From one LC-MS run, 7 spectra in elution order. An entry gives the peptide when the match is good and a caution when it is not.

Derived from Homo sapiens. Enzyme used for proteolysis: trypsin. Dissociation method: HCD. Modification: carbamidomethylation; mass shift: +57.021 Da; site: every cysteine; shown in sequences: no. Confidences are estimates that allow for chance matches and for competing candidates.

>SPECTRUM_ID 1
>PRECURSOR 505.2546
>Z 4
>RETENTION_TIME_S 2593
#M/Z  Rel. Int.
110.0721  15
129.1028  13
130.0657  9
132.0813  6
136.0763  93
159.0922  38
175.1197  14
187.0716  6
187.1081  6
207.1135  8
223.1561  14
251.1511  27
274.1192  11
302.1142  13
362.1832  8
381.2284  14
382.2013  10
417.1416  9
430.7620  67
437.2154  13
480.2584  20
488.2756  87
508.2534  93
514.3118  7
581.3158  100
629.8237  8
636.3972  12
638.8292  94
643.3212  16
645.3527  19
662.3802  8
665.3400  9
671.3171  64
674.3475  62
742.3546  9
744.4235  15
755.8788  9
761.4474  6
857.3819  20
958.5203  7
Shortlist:
  HLEGAYADWDVVMSRLR (prob. 0.99)
Peak labels: 110.0721 is imm(H) | 136.0763 is imm(Y) | 159.0922 is imm(W) | 175.1197 is y1 | 187.0716 is internal EG | 223.1561 is a2 | 251.1511 is b2 | 274.1192 is internal DW-CO | 302.1142 is internal DW | 362.1832 is b3-H2O | 381.2284 is y6++ | 417.1416 is internal DWD | 430.7620 is y7++ | 437.2154 is b4 | 480.2584 is a5 | 488.2756 is y8++ | 508.2534 is b5 | 514.3118 is y4-NH3 | 581.3158 is y9++ | 629.8237 is y10-H2O++ | 638.8292 is y10++ | 643.3212 is a6 | 645.3527 is y5-NH3 | 662.3802 is y5 | 665.3400 is y11-H2O++ | 671.3171 is b6 | 674.3475 is y11++ | 742.3546 is b7 | 744.4235 is y6-NH3 | 755.8788 is y12++ | 761.4474 is y6 | 857.3819 is b8 | 958.5203 is y8-NH3

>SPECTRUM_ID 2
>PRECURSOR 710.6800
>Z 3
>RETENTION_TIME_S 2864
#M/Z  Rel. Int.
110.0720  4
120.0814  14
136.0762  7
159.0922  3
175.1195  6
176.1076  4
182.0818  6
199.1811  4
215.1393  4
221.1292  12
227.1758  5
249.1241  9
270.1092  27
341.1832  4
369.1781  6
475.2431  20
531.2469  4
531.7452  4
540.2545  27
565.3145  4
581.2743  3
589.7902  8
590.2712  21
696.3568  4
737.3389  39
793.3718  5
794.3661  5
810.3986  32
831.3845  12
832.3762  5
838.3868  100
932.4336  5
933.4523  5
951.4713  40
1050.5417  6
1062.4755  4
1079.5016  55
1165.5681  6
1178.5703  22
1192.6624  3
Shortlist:
  (+42.01)-FTFKMNPGDVITFDNWR (prob. 0.95)
Peak labels: 120.0814 is imm(F) | 159.0922 is imm(W) | 175.1195 is y1 | 215.1393 is internal IT | 221.1292 is internal TF-CO | 249.1241 is internal TF | 270.1092 is internal PGD | 369.1781 is internal PGDV | 475.2431 is y3 | 531.7452 is b9-H2O++ | 581.2743 is b10-H2O++ | 590.2712 is y4 | 737.3389 is y5 | 793.3718 is b6-H2O | 838.3868 is y6 | 951.4713 is y7 | 1050.5417 is y8 | 1062.4755 is b9-H2O | 1165.5681 is y9

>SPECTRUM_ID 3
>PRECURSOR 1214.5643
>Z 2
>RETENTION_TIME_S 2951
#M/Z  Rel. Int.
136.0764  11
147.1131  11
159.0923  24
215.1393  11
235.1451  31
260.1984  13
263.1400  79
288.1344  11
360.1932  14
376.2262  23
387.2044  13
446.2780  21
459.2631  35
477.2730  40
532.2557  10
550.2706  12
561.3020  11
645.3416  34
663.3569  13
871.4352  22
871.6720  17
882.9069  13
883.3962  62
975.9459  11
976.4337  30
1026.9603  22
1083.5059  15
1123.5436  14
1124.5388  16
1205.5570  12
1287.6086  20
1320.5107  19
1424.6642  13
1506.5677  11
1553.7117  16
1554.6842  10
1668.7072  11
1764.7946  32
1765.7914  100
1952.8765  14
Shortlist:
  VYITWPDEHYSEFQ(+0.98)ADWLK (prob. 0.99)
Peak labels: 136.0764 is imm(Y) | 147.1131 is y1 | 159.0923 is imm(W) | 215.1393 is internal IT | 235.1451 is a2 | 260.1984 is y2 | 263.1400 is b2 | 288.1344 is internal TW | 376.2262 is b3 | 446.2780 is y3 | 459.2631 is b4-H2O | 477.2730 is b4 | 561.3020 is y4 | 645.3416 is b5-H2O | 663.3569 is b5 | 883.3962 is y14++ | 976.4337 is y15++ | 1026.9603 is y16++ | 1083.5059 is y17++ | 1123.5436 is b9-H2O | 1124.5388 is y9 | 1205.5570 is parent-H2O++ | 1287.6086 is y10 | 1424.6642 is y11 | 1553.7117 is y12 | 1668.7072 is y13 | 1765.7914 is y14

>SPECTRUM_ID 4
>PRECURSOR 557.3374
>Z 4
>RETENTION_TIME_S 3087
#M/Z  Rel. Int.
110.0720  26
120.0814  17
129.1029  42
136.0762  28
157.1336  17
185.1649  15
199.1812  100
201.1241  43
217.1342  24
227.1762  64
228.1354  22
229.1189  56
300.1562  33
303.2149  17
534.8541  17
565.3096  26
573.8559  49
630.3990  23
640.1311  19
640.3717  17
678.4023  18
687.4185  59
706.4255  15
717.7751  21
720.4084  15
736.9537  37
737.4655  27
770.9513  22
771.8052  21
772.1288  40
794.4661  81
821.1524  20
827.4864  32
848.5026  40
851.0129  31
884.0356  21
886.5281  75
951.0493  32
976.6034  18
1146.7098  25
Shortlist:
  LLVEALDVNIGIKGLIFDRK (prob. 0.99)
Peak labels: 120.0814 is imm(F) | 129.1029 is y1-H2O | 199.1812 is a2 | 201.1241 is internal VE-CO | 227.1762 is b2 | 228.1354 is internal NI | 229.1189 is internal VE | 300.1562 is internal VEA | 303.2149 is y2 | 565.3096 is y4 | 573.8559 is y10++ | 630.3990 is y11++ | 678.4023 is y5 | 687.4185 is y12++ | 736.9537 is y13++ | 794.4661 is y14++ | 848.5026 is y7 | 851.0129 is y15++ | 886.5281 is y16++ | 951.0493 is y17++ | 976.6034 is y8 | 1146.7098 is y10

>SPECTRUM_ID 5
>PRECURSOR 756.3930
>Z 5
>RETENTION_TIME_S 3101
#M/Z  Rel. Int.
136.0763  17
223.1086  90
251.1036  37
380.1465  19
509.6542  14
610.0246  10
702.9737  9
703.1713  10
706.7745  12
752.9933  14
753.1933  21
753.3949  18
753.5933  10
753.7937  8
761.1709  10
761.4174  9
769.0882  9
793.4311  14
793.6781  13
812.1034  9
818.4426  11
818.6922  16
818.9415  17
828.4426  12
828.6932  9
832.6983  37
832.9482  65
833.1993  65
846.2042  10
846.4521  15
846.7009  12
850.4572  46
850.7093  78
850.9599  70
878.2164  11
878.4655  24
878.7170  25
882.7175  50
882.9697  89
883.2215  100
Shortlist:
  SYEAGTEISRHLEGAYADWDVVMSRLRILRQR (prob. 0.60)
Peak labels: 136.0763 is imm(Y) | 223.1086 is a2 | 251.1036 is b2 | 380.1465 is b3 | 509.6542 is y12+++ | 610.0246 is y14+++ | 752.9933 is parent-NH3^5 | 753.1933 is parent-NH3^5 M+1 | 753.3949 is parent-NH3^5 M+2 | 753.5933 is parent-NH3^5 M+3 | 769.0882 is y19+++ | 812.1034 is y20+++

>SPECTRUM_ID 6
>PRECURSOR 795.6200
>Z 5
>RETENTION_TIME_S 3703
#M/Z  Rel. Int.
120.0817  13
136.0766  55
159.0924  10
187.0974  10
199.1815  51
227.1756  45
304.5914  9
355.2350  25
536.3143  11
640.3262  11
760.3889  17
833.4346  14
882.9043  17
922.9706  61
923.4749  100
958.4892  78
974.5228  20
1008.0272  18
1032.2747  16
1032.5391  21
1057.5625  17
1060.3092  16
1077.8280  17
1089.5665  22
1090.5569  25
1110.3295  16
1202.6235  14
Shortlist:
  IIQFASGKEPQPGETVIYVAGAFDLFHIGHVDFLEK selected as M+1 (prob. 0.90)
Peak labels: 120.0817 is imm(F) | 136.0766 is imm(Y) | 199.1815 is a2 | 227.1756 is b2 | 355.2350 is b3 | 536.3143 is y4 | 640.3262 is b12-NH3++ | 833.4346 is b16-NH3++ | 922.9706 is y16++ | 923.4749 is y16++ M+1 | 958.4892 is y17++ | 974.5228 is b9 | 1008.0272 is y18++ | 1057.5625 is y9 | 1089.5665 is y19++ | 1202.6235 is b23++

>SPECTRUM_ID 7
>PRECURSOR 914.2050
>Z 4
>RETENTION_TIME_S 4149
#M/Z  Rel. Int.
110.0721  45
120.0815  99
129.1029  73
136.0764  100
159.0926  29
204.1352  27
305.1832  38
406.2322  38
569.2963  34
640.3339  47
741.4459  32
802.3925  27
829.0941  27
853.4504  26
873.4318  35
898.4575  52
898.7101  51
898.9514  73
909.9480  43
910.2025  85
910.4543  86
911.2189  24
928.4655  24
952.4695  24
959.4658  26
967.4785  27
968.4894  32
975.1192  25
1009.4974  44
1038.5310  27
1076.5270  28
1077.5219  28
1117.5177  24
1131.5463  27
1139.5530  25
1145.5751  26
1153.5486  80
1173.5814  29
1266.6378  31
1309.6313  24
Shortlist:
  RM(+15.99)GFLYLTFYGHTWQVQDKIDANNVAYTTGK (prob. 0.99)
Peak labels: 110.0721 is imm(H) | 120.0815 is imm(F) | 129.1029 is y1-H2O | 136.0764 is imm(Y) | 159.0926 is imm(W) | 204.1352 is y2 | 305.1832 is y3 | 406.2322 is y4 | 569.2963 is y5 | 640.3339 is y6 | 802.3925 is b13++ | 853.4504 is y8 | 909.9480 is parent-NH3++++ | 910.2025 is parent-NH3++++ M+1 | 910.4543 is parent-NH3++++ M+2 | 959.4658 is b15++ | 967.4785 is y9 | 968.4894 is y9 M+1 | 1038.5310 is y10 | 1076.5270 is y19++ | 1145.5751 is b9 | 1153.5486 is y11 | 1173.5814 is y21++ | 1266.6378 is y12